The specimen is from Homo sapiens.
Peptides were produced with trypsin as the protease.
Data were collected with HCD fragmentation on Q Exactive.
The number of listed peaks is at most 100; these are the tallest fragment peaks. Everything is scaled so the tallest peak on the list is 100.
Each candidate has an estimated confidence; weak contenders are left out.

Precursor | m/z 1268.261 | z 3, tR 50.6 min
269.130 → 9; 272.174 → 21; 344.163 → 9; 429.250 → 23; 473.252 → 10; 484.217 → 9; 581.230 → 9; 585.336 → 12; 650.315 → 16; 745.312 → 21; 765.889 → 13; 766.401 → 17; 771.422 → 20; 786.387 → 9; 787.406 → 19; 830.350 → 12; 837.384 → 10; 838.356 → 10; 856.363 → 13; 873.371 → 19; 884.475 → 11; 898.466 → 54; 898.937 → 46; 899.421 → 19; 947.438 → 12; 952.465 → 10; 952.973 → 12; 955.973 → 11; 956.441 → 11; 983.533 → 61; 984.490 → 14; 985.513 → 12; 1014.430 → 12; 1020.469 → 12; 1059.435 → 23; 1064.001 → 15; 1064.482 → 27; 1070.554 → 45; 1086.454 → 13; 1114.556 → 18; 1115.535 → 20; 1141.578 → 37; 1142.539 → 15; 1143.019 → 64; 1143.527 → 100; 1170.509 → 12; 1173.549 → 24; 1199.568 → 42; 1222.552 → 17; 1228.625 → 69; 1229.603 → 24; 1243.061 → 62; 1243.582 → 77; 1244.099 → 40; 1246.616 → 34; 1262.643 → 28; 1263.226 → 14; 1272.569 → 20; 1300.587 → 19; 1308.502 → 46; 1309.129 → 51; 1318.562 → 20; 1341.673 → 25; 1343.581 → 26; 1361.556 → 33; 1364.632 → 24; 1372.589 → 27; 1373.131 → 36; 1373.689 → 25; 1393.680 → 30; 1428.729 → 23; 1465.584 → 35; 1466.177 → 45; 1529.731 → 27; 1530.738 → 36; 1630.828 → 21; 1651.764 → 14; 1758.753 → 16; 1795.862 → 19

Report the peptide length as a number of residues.
Residues: 33.

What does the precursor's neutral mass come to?
3801.761 Da, calculated as (m/z − 1.00728) × 3.

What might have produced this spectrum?
* ASQGGTNEQWQMSLGTSEDHQHFTC[+57.0215]TIWRPQGK: 99%

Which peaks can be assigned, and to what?
b4 at 344.16, y4 at 429.25, b6-H2O at 484.22, y5 at 585.34, b8 at 745.31, y12^2 at 765.89, y6 at 771.42, b9 at 873.37, y15-NH3^2 at 947.44, y15^2 at 955.97, y16^2 at 1020.47, b10 at 1059.44, y17^2 at 1064.00, y19^2 at 1143.02, y19^2 isotope at 1143.53, y20^2 at 1199.57, y10-H2O at 1228.63, y10-NH3 at 1229.60, y10 at 1246.62, b12 at 1318.56, y11 at 1393.68, y25^2 at 1529.73, y12 at 1530.74, y14 at 1795.86

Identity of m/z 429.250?
m/z 429.250 = y4; the last 4 residues (PQGK), charge 1+.